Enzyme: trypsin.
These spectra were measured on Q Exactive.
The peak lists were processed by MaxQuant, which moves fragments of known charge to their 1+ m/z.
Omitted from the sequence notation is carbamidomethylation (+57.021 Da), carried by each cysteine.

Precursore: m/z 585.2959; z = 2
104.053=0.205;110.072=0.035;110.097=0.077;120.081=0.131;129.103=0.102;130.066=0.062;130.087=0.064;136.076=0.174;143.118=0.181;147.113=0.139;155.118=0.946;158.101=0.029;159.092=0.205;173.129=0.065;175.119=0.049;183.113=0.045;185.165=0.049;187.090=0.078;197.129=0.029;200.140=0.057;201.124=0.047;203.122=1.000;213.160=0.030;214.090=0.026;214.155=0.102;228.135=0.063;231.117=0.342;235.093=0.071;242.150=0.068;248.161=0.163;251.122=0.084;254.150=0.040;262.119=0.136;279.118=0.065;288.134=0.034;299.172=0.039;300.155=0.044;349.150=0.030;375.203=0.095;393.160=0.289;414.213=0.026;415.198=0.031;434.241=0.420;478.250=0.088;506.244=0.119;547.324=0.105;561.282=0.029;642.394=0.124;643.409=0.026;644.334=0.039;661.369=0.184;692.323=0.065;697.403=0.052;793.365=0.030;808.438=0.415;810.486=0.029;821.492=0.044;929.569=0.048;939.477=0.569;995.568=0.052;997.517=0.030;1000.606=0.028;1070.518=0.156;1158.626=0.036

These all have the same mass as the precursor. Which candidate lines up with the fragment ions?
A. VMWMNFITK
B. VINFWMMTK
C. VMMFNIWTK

Answer C: VMMFNIWTK.

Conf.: 99%
Identified fragments: 203.122 (a2+) | 939.477 (y7+) | 434.241 (y3+) | 808.438 (y6+) | 231.117 (b2+) | 393.160 (internal MFN) | 104.053 (immonium M) | 159.092 (immonium W) | 661.369 (y5+) | 248.161 (y2+) | 1070.518 (y8+) | 147.113 (y1+) | 262.119 (internal FN) | 120.081 (immonium F) | 506.244 (internal MFNI) | 547.324 (y4+) | 129.103 (y1-H2O+) | 375.203 (internal FNI) | 251.122 (internal MF-CO) | 279.118 (internal MF) | 130.087 (y1-NH3+) | 228.135 (internal NI) | 200.140 (internal NI-CO) | 288.134 (internal WT) | 561.282 (internal FNIW) | 414.213 (internal NIW)